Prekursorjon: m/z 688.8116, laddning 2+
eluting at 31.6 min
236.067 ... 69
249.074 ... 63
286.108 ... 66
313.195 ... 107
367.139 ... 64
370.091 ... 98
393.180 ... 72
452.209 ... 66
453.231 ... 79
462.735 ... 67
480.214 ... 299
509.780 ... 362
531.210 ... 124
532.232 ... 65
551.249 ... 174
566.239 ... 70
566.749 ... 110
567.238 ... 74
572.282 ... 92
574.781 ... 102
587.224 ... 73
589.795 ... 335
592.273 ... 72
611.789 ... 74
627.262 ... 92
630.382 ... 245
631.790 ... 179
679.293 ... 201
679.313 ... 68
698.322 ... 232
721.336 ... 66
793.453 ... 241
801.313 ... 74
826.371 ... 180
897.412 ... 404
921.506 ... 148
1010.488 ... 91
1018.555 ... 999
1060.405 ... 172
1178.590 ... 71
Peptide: GGDHLAFSC[Carbamidomethyl]DVAK
Chance of being right: 0.99
Chemical formula: C58H89N17O20S
Calculated mass: 1375.6190 Da
Explained intensity: 32%
Cleavages seen: 7 of 12
Neutral mass: 1375.609 Da
Cleavage: one end was not made by the enzyme
Order not shown by the fragments: D3-H4, C9-D10, V11-K13
Fragment annotation: [(592.27, "y5"), (679.31, "y6"), (826.37, "y7"), (897.41, "y8"), (1010.49, "y9"), (631.79, "y11++"), (367.14, "b4"), (480.21, "b5"), (551.25, "b6"), (698.32, "b7"), (393.18, "b8++"), (1060.41, "b10")]

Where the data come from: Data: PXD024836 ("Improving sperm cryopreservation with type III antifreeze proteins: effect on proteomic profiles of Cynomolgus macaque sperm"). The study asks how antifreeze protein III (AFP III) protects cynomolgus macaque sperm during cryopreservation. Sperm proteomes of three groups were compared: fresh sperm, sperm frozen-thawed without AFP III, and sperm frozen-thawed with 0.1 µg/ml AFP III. Recorded for this sample: organism: Macaca fascicularis; material: sperm. Digested with trypsin. MS used: timsTOF Pro.